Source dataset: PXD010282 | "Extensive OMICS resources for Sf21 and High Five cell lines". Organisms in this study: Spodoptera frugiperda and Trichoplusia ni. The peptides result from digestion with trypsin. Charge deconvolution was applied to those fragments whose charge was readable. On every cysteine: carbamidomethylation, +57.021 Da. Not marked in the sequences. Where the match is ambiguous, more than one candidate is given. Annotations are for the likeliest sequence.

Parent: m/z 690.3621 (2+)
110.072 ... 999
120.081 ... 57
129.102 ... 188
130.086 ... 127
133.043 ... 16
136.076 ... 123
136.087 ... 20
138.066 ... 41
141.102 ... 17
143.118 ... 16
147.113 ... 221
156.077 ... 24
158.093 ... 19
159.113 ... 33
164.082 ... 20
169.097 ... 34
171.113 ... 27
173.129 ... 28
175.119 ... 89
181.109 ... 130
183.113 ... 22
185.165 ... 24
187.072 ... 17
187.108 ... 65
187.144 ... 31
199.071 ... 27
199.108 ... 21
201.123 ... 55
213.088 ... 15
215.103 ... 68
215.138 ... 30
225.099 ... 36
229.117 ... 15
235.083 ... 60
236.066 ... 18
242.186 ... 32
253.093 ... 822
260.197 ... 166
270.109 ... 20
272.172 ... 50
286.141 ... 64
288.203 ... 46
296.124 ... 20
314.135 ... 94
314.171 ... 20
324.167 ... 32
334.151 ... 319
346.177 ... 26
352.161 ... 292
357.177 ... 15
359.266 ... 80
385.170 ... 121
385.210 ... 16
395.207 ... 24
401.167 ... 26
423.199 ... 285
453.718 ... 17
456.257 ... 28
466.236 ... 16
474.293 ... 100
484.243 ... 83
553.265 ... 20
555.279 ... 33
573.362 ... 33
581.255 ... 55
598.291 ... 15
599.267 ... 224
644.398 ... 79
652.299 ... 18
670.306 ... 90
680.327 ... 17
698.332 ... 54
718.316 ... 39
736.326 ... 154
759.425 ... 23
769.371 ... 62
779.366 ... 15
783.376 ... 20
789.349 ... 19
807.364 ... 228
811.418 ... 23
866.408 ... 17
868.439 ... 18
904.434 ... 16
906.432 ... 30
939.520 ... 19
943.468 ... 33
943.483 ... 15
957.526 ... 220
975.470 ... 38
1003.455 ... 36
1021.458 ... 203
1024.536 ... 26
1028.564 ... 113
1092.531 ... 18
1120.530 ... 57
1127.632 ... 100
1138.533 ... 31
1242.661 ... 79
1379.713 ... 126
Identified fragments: 147.113 [y1] | 260.197 [y2] | 359.266 [y3] | 474.293 [y4] | 573.362 [y5] | 644.398 [y6] | 759.425 [y7] | 957.526 [y9] | 1028.564 [y10] | 1127.632 [y11] | 1242.661 [y12] | 253.093 [b2] | 352.161 [b3] | 423.199 [b4] | 736.326 [b7] | 807.364 [b8] | 906.432 [b9] | 453.718 [b9++] | 1021.458 [b10] | 1120.530 [b11] | 129.102 [y1-H2O] | 130.086 [y1-NH3] | 242.186 [y2-H2O] | 939.520 [y9-H2O] | 235.083 [b2-H2O] | 334.151 [b3-H2O] | 718.316 [b7-H2O] | 789.349 [b8-H2O] | 1003.455 [b10-H2O] | 225.099 [a2] | 324.167 [a3] | 395.207 [a4] | 779.366 [a8] | 1092.531 [a11] | 1379.713 [parent] | 141.102 [int. AP-CO] | 143.118 [int. VA-CO] | 169.097 [int. AP] | 171.113 [int. VA] | 187.072 [int. DA] | 187.108 [int. DV-CO] | 199.108 [int. PT] | 215.103 [int. DV] | 286.141 [int. DVA] | 296.124 [int. PTD-H2O] | 314.135 [int. PTD] | 314.171 [int. VDV] | 385.170 [int. APTD] | 385.210 [int. AVDV] | 401.167 [int. DAVD] | 484.243 [int. PTDAV] | 599.267 [int. PTDAVD] | 110.072 [Imm-H]
Putative peptide: HDVAPTDAVDVLK
Match confidence: secure
PTMs: none
Calculated monoisotopic mass: 1378.7092 Da
Cleavages seen: 11 of 12
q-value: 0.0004